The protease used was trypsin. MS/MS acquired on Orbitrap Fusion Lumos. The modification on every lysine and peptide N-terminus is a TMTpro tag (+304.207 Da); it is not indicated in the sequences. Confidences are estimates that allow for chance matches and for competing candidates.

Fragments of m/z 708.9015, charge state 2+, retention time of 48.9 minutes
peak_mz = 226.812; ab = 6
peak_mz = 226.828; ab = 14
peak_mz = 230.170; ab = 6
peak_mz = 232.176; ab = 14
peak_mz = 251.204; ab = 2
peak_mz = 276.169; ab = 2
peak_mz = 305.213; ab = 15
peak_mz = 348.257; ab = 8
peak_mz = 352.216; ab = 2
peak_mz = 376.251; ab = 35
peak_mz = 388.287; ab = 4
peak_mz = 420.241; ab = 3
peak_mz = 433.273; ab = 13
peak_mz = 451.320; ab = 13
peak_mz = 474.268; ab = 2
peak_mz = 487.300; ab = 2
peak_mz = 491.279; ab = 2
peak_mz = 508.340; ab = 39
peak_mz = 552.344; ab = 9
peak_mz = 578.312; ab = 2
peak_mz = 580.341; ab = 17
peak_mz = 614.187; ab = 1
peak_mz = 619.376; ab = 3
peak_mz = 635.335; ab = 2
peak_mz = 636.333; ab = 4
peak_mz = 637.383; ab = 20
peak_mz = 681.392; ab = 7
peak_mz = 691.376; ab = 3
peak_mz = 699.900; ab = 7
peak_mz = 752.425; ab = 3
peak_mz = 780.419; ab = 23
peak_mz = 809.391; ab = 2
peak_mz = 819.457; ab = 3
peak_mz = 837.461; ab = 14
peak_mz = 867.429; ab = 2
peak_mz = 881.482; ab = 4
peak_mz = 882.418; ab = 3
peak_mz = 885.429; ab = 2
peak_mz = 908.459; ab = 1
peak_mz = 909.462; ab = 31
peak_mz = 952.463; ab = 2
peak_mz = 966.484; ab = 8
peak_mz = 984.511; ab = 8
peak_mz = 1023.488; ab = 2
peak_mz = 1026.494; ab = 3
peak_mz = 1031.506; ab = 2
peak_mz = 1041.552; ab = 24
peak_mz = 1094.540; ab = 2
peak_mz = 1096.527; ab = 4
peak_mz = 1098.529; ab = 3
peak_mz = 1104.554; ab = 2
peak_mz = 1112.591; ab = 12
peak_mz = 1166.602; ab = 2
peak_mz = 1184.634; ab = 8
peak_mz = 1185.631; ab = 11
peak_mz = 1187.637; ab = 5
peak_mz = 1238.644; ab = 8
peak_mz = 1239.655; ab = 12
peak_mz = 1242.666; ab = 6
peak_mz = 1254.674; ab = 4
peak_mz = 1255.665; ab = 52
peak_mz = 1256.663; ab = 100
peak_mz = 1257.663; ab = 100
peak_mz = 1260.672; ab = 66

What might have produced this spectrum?
  AGFEAEGK, 99%

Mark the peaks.
- intact tag, 305.213
- a1, 348.257
- b1, 376.251
- b2, 433.273
- y1, 451.320
- y2, 508.340
- a3, 552.344
- b3, 580.341
- y3-H2O, 619.376
- y3, 637.383
- b4-H2O, 691.376
- parent-H2O^2, 699.900
- a5, 752.425
- b5, 780.419
- y5-H2O, 819.457
- y5, 837.461
- b6, 909.462
- b7, 966.484
- y7, 1041.552

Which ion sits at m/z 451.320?
m/z 451.320: y1, the last residue (K), charge 1+.

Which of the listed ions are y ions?
y1, y2, y3, y5 and y7.